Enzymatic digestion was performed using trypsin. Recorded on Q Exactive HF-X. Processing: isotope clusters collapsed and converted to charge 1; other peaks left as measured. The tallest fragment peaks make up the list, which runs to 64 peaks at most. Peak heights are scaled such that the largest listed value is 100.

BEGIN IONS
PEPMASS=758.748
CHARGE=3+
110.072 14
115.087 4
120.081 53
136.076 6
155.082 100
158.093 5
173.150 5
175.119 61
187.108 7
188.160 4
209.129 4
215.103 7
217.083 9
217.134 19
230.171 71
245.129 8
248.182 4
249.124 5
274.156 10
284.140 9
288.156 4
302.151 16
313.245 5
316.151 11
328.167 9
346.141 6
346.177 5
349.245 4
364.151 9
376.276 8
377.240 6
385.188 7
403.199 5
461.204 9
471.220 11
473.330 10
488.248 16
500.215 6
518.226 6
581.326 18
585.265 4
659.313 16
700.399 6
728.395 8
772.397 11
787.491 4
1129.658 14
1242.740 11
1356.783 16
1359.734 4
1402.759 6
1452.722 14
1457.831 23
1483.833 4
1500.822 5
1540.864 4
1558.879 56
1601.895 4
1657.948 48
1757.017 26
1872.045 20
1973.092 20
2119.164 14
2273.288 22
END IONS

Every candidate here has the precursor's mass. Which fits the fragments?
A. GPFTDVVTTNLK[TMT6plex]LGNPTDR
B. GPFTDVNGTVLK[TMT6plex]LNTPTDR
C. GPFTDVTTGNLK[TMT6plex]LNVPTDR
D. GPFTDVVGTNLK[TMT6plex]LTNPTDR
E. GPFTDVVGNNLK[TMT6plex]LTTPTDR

Final answer: A, GPFTDVVTTNLK[TMT6plex]LGNPTDR. b and y ions matched in the spectrum: 17 for A, 10 for B, 10 for C, 11 for D and 11 for E.

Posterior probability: 0.99
Assignments:
175.119  y1
488.248  y4
659.313  y6
772.397  y7
1129.658  y8
1242.740  y9
1356.783  y10
1457.831  y11
1558.879  y12
1657.948  y13
1757.017  y14
1872.045  y15
1973.092  y16
155.082  b2
302.151  b3
403.199  b4
518.226  b5
158.093  y1-NH3
471.220  y4-NH3
585.265  y5-NH3
1540.864  y12-H2O
284.140  b3-H2O
385.188  b4-H2O
500.215  b5-H2O
274.156  a3
187.108  DV-CO internal
215.103  DV internal
217.083  TD internal
217.134  PF-CO internal
245.129  PF internal
249.124  FT internal
316.151  TDV internal
328.167  PFT-H2O internal
346.141  FTD-H2O internal
346.177  PFT internal
364.151  FTD internal
461.204  PFTD internal
120.081  imm F
230.171  intact tag